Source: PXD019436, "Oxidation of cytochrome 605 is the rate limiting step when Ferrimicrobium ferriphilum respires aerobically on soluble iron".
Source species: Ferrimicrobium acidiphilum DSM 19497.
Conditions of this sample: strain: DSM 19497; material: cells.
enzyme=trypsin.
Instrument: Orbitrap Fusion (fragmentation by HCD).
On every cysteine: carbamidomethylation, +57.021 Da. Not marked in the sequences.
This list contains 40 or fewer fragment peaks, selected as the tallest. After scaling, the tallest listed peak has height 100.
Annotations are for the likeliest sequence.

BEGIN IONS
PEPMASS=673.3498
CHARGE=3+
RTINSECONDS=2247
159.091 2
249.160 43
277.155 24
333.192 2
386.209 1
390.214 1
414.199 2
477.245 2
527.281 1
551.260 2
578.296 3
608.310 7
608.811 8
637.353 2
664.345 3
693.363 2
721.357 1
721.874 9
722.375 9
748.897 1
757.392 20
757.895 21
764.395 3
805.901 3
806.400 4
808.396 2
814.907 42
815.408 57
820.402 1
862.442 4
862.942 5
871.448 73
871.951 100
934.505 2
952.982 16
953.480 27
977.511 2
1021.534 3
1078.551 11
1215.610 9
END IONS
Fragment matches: 333.192 (y2), 390.214 (y3), 477.245 (y4), 578.296 (y5), 764.395 (y7), 934.505 (y9), 1021.534 (y10), 1078.551 (y11), 1215.610 (y12), 608.310 (y12^2), 693.363 (y14^2), 721.874 (y15^2), 757.392 (y16^2), 871.448 (y18^2), 952.982 (y19^2), 277.155 (b2), 862.442 (y18-18^2), 862.942 (y18-17^2), 806.400 (b17-17^2), 249.160 (a2), 159.091 (imm. W), 608.811 (y12^2 iso1), 722.375 (y15^2 iso1), 757.895 (y16^2 iso1), 871.951 (y18^2 iso1), 953.480 (y19^2 iso1)
Call: LYIN[Deamidated]AGGIHGSGLSVTSGWK - very high, 98%
Modified residues: deamidation on N4
Molecular formula: C91H140N24O28
Bonds covered: 14 of 19
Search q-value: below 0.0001
Precursor neutral mass: 2017.028 Da